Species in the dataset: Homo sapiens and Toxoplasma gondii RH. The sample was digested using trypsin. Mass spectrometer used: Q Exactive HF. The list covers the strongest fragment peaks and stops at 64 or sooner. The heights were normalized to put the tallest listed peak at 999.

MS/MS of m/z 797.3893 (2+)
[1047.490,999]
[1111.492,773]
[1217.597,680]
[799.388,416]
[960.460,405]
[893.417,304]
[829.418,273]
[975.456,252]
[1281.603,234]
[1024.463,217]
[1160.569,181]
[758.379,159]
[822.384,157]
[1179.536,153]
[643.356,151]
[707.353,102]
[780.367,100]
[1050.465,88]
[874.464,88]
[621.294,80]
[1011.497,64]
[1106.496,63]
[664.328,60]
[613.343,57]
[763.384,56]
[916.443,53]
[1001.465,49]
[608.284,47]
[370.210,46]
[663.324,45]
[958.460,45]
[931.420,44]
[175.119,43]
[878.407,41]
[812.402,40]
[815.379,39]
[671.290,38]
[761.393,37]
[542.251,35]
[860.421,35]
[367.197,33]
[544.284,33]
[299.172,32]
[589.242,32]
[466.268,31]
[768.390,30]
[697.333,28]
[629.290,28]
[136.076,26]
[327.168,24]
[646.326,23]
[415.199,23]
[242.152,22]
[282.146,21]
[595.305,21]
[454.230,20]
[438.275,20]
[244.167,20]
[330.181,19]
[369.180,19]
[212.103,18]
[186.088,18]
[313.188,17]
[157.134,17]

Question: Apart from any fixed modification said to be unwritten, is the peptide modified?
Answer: Yes, the peptide carries oxidation on M12.

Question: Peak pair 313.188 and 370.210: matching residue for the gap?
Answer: Subtraction gives 57.022, which matches the residue mass of glycine (G) (57.021).

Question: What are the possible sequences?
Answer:
- ALQGLSMADVNM(ox)TAR (99%)

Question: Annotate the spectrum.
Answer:
1047.49 y10-CH4SO+
1111.49 y10+
1217.60 y12-CH4SO+
960.46 y9-CH4SO+
893.42 y8+
829.42 y8-CH4SO+
1281.60 y12+
1024.46 y9+
1160.57 y11-CH4SO+
758.38 y7-CH4SO+
822.38 y7+
643.36 y6-CH4SO+
707.35 y6+
608.28 y5+
370.21 b4+
175.12 y1+
544.28 y5-CH4SO+
299.17 internal LQG
466.27 b5-NH3+
330.18 y3-NH3+
313.19 b3+
157.13 a2+